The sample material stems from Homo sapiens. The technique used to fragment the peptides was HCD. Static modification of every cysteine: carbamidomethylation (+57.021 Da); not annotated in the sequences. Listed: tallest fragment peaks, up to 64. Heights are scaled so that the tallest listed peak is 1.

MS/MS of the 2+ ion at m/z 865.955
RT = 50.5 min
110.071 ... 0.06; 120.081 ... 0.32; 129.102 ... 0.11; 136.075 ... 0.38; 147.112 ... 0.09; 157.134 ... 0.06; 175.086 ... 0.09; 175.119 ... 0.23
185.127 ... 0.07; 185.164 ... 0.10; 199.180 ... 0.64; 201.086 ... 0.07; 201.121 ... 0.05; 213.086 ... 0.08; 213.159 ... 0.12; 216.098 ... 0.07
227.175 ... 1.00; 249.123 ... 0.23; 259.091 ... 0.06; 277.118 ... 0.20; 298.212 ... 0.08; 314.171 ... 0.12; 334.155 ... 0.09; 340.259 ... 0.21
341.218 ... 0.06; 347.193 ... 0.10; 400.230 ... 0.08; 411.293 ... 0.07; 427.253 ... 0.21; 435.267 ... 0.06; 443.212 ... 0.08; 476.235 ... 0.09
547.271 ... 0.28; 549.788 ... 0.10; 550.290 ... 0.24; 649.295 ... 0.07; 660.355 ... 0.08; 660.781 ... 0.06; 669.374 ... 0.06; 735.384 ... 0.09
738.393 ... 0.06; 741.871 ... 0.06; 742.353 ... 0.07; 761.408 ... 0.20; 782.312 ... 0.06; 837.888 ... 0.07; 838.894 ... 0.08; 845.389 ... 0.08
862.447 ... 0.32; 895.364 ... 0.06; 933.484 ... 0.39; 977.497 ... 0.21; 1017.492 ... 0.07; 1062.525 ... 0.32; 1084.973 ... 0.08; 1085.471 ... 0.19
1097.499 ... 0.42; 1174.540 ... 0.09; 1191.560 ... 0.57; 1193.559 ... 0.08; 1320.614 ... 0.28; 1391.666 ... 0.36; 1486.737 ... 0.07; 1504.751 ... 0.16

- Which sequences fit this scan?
  ILLAEEEATTIAEAEK (99%)

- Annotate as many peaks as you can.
  y1-H2O = 129.102, y1 = 147.112, int. LA-CO = 157.134, int. LA = 185.127, a2 = 199.180, int. AE = 201.086, b2 = 227.175, int. EE = 259.091, int. LLA = 298.212, int. LAE = 314.171, b3 = 340.259, y3 = 347.193, b4 = 411.293, int. LLAE = 427.253, int. LAEE = 443.212, y4 = 476.235, y5 = 547.271, y6 = 660.355, b6 = 669.374, y7 = 761.408, y8 = 862.447, y9 = 933.484, y10 = 1062.525, y11-NH3 = 1174.540, y11 = 1191.560, y12 = 1320.614, y13 = 1391.666, y14-H2O = 1486.737, y14 = 1504.751

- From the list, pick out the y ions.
  y1, y3, y4, y5, y6, y7, y8, y9, y10, y11, y12, y13 and y14.